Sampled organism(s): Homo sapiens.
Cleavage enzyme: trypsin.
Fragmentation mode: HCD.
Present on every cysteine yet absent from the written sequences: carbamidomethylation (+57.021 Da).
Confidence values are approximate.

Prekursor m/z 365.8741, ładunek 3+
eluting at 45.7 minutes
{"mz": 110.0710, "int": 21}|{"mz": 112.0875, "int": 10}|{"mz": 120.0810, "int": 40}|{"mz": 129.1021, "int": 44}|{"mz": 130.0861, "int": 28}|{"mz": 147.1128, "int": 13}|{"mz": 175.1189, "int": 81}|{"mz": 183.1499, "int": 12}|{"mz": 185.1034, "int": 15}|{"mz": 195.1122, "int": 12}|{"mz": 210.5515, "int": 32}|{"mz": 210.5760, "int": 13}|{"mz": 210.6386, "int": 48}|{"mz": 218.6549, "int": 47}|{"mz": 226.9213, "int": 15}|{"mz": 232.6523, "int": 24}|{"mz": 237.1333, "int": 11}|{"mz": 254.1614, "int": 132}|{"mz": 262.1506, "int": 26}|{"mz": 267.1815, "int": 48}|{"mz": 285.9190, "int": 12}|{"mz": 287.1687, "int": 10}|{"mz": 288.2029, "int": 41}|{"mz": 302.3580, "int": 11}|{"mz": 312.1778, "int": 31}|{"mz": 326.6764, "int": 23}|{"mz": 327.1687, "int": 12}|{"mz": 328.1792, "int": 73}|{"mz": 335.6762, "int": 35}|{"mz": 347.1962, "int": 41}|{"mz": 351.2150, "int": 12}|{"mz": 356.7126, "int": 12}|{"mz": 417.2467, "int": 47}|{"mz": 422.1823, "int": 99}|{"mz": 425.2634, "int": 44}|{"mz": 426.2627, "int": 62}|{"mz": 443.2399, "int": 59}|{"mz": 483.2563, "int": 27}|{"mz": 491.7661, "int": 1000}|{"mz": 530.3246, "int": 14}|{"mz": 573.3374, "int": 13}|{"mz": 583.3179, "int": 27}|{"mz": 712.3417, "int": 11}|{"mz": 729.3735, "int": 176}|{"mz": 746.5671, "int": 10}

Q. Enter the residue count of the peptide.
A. Its length is 9 residues.

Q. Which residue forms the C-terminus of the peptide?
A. Arginine, symbol R.

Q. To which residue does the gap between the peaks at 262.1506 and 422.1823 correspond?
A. A difference of 160.0317 is observed; it matches cysteine (C) with carbamidomethylation, residue mass 160.0306.

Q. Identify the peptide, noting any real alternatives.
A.
#1 LPRPPLCSR (0.99)

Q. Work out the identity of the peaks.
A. 112.0875 = Imm-R-NH3; 175.1189 = y1; 183.1499 = a2; 195.1122 = int PP; 232.6523 = b4^2; 254.1614 = int PR; 262.1506 = y2; 328.1792 = y8^3; 351.2150 = int PRP; 422.1823 = y3; 443.2399 = y7^2; 483.2563 = y8-NH3^2; 491.7661 = y8^2; 712.3417 = y6-NH3; 729.3735 = y6